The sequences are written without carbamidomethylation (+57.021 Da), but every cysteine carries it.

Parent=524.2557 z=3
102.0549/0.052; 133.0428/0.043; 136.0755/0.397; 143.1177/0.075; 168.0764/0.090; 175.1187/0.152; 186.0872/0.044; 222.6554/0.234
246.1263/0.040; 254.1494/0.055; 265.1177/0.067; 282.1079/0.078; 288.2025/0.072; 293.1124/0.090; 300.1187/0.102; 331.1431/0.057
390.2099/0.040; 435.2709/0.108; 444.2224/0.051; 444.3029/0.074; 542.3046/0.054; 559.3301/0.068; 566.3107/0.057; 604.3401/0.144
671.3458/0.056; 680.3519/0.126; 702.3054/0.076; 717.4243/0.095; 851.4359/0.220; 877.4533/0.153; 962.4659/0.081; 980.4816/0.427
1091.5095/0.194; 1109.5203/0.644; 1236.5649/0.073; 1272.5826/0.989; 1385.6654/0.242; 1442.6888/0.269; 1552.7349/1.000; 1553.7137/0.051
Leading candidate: QGIYEEYEDIRR
Reliability: 99%
Modified residues: none
Monoisotopic mass: 1569.7423 Da
Error: +1.9 ppm
Intensity explained: 66%
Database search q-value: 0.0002
Order not fixed by the main ion series: Y7-E8, I10-R11
Peaks accounted for: 102.0549 [imm. E] | 136.0755 [imm. Y] | 168.0764 [b2-H2O] | 175.1187 [y1] | 186.0872 [b2] | 222.6554 [y3^2] | 265.1177 [internal YE-CO] | 293.1124 [internal YE] | 444.2224 [b4-H2O] | 444.3029 [y3] | 542.3046 [y4-NH3] | 559.3301 [y4] | 671.3458 [y5-NH3] | 702.3054 [b6-H2O] | 851.4359 [y6] | 962.4659 [y7-H2O] | 980.4816 [y7] | 1091.5095 [y8-H2O] | 1109.5203 [y8] | 1272.5826 [y9] | 1385.6654 [y10] | 1442.6888 [y11]

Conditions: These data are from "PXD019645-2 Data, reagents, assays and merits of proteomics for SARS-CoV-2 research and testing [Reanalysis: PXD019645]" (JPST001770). The protease used was trypsin. Acquired on Orbitrap Fusion Lumos.